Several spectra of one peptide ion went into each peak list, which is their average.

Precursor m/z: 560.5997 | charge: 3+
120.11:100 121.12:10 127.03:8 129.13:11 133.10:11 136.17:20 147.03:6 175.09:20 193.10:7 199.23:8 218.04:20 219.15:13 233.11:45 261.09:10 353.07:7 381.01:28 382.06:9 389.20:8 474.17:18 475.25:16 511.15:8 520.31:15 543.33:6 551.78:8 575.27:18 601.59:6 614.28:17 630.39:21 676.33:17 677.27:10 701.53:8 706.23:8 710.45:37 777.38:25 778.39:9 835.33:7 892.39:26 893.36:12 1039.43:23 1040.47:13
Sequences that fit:
- FLC[Carbamidomethyl]GYFDTTTGNKR | 99%
Modified residues: carbamidomethylation on C3; Chemical formula: C74H110N20O23S; Theoretical neutral mass: 1678.7773 Da; Explained intensity: 68%; Protein match: Probable bifunctional methylthioribulose-1-phosphate dehydratase/enolase-phosphatase E1 (B4G0F3); Position in protein: 438-451; Organism: Zea mays; Order not shown by the fragments: F1-L2, G11-K13
Ions assigned: imm. F = 120.11 | imm. Y = 136.17 | y1 = 175.09 | a2 = 233.11 | b2 = 261.09 | y7(2+) = 389.20 | y4 = 474.17 | y9(2+) = 520.31 | y5 = 575.27 | y10(2+) = 601.59 | y11(2+) = 630.39 | y6 = 676.33 | y6 isotope = 677.27 | y12(2+) = 710.45 | y7 = 777.38 | y7 isotope = 778.39 | y8 = 892.39 | y8 isotope = 893.36 | y9 = 1039.43 | y9 isotope = 1040.47

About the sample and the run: The sample material stems from Zea mays. Fragment ions were generated by HCD. Fragment masses are of low resolution, good to about 0.5 m/z.